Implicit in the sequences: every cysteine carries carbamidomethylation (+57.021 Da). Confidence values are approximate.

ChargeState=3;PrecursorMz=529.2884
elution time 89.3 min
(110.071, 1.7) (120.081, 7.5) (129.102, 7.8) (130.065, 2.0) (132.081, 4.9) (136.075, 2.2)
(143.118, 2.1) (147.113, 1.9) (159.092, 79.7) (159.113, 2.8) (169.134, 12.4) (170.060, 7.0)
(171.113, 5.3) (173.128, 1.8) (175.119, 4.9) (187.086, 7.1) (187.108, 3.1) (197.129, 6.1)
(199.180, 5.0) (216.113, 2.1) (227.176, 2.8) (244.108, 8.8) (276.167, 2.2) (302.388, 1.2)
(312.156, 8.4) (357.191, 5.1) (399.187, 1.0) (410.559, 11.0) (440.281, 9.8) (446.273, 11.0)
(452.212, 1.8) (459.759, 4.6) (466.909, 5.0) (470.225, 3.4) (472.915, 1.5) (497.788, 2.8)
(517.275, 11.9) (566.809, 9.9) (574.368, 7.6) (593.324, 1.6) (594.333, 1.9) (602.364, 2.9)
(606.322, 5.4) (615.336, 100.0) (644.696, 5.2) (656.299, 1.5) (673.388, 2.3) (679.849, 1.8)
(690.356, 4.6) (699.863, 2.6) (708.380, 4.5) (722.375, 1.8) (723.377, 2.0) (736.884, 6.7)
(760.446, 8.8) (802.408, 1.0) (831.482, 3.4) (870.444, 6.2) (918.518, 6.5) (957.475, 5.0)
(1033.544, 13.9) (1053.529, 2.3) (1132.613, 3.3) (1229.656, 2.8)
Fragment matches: 175.119 = y1 +R | 276.167 = y2 +T | 446.273 = y4 +GI | 574.368 = y5 +K | 760.446 = y6 +W | 831.482 = y7 +A | 918.518 = y8 +S | 459.759 = y8²⁺ | 1033.544 = y9 +D | 517.275 = y9²⁺ | 1132.613 = y10 +V | 566.809 = y10²⁺ | 1229.656 = y11 +P | 615.336 = y11²⁺ | 410.559 = y11³⁺ | 708.380 = y12²⁺ +W | 736.884 = y13²⁺ +G | 171.113 = b2 +LG | 357.191 = b3 +W | 699.863 = y12-NH3²⁺ | 143.118 = a2 | 169.134 = int PV-CO | 197.129 = int PV | 216.113 = int GW-CO | 244.108 = int GW | 312.156 = int PVD | 399.187 = int PVDS | 470.225 = int PVDSA | 159.092 = imm W
Candidate peptides:
1. LGWPVDSAWKGITR: 99%
Molecular formula: C74H112N20O19; Calculated mass: 1584.8413 Da; Precursor mass error: +1.3 ppm; Matched intensity: 74%; Protein match: Protein FAM83E (FAM83E, Q2M2I3); Precursor neutral mass: 1584.843 Da

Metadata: The sample is from Homo sapiens. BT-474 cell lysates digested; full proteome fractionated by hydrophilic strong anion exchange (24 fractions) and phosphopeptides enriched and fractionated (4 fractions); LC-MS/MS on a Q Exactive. Conditions of this sample: material: cultured breast cancer cells; fraction: 01. Protein digestion was performed with trypsin. The fragmentation method was HCD.